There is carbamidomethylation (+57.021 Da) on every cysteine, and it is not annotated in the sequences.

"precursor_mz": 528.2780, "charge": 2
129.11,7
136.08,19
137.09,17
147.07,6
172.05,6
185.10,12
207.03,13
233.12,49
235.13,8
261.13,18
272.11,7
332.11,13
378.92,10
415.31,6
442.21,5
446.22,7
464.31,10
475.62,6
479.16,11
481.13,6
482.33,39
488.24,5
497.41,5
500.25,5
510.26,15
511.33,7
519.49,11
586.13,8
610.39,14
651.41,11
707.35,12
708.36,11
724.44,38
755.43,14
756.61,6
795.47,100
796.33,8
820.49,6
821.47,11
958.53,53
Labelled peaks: y1 (185.10) | y4 (482.33) | y5 (610.39) | y6 (724.44) | y7 (795.47) | y8 (958.53) | b2 (261.13) | b3 (332.11) | b4 (446.22) | y4-H2O (464.31) | y6-NH3 (707.35) | b7-NH3 (755.43) | a2 (233.12) | precursor-H2O 2+ (519.49) | imm Y (136.08) | b7-NH3 M+1 (756.61) | y7 M+1 (796.33)
Hits:
- PYANQPTVR[+10.0083] (confidence 0.99)
Elemental formula: C40[13C]6H72N10[15N]4O14 | Monoisotopic mass: 1054.5435 Da | Share of listed intensity explained: 69% | Bonds covered: 6 of 8 | Source protein: DNA-directed RNA polymerase II subunit RPB3 (POLR2C, P19387) | Protein positions: 2-10 | Order taken from the database: P6-V8

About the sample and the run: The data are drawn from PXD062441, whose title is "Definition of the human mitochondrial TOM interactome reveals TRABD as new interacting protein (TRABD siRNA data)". Origin (species): Homo sapiens. Sample details: strain: HEK293 Flp-In T-REx; material: whole cell lysate; medium: SILAC DMEM high glucose with 10% dialyzed FBS; time: 72 h after siRNA transfection; silac mix: TRABD siRNA versus non-targeting siRNA. Enzyme: trypsin. Instrument = Orbitrap Ascend; fragmentation = HCD. Fragment m/z values are accurate only to about 0.5.